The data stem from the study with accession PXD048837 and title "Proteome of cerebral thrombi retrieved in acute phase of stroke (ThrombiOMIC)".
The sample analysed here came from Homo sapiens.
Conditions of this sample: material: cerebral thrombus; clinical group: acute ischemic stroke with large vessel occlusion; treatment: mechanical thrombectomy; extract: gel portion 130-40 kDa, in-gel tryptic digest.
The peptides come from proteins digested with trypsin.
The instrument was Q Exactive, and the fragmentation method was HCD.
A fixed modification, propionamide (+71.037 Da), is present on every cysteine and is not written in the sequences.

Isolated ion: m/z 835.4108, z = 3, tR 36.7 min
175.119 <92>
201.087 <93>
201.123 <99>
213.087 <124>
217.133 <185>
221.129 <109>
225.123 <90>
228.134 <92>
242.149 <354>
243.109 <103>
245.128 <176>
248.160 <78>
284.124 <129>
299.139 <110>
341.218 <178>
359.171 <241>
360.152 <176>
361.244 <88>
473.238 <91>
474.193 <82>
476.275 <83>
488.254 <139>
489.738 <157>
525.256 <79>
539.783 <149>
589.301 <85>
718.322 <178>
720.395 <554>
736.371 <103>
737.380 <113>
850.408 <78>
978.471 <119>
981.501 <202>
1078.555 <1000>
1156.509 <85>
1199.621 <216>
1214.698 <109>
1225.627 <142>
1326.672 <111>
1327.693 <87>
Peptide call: IQVM(+15.99)TFNQAETFPFNPFDLTK [0.99]
Modified residues: oxidation on M4; Chemical formula: C116H170N26O34S; Calculated monoisotopic mass: 2503.2093 Da; Share of listed intensity explained: 73%; Cleavages seen: 15 of 20; Protein match: Catalase (CAT, P04040); Location: 281-301; Observed mass: 2503.211 Da; Peptide ends: one end was not made by the enzyme
Labelled peaks: 201.087 = int. AE; 217.133 = int. FP-CO; 225.123 = b2-NH3; 228.134 = int. QV; 242.149 = b2; 243.109 = int. NQ; 245.128 = int. FP; 248.160 = y2; 341.218 = b3; 359.171 = int. PFN; 361.244 = y3; 473.238 = int. PFDL; 476.275 = y4; 488.254 = b4; 539.783 = y9(2+); 589.301 = b5; 718.322 = int. PFNPFD; 720.395 = y6; 736.371 = b6; 850.408 = b7; 978.471 = b8; 981.501 = y8; 1078.555 = y9; 1225.627 = y10; 1326.672 = y11